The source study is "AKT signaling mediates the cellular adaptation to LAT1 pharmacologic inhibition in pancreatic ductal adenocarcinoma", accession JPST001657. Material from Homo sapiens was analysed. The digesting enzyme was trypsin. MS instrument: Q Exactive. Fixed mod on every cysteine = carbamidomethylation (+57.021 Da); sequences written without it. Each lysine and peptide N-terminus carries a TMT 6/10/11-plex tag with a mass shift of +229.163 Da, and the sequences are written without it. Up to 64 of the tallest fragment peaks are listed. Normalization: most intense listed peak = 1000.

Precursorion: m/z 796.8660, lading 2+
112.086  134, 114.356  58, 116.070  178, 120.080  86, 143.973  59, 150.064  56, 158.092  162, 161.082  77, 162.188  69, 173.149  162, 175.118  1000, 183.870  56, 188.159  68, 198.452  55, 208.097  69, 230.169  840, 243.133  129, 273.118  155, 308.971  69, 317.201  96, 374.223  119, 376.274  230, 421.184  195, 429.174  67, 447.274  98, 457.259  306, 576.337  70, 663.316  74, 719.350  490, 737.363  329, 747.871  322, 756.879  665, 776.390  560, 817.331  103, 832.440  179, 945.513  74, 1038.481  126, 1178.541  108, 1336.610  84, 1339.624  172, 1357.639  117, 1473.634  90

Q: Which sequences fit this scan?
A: SGT[Phospho]FDLLEMDR, 99%

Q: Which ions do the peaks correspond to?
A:
175.118: y1
230.169: intact tag
776.390: y6
719.350: b5-H3PO4
747.871: p-H3PO4²⁺
457.259: b3-H3PO4
421.184: y3
832.440: b6-H3PO4
158.092: y1-NH3
273.118: y2-NH3
112.086: immonium R-NH3
243.133: int. LE
1038.481: y8
374.223: b2
1178.541: y10-H3PO4
817.331: b5
317.201: b1
120.080: immonium F
945.513: b7-H3PO4
663.316: y5

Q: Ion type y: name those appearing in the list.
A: y1, y3, y5, y6 and y8.

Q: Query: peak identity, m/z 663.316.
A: That's y5 at m/z 663.316, in other words the last 5 residues (LEMDR), charge 1+.

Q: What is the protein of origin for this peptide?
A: 4'-phosphopantetheine phosphatase (PANK4, Q9NVE7), residues 404 to 414.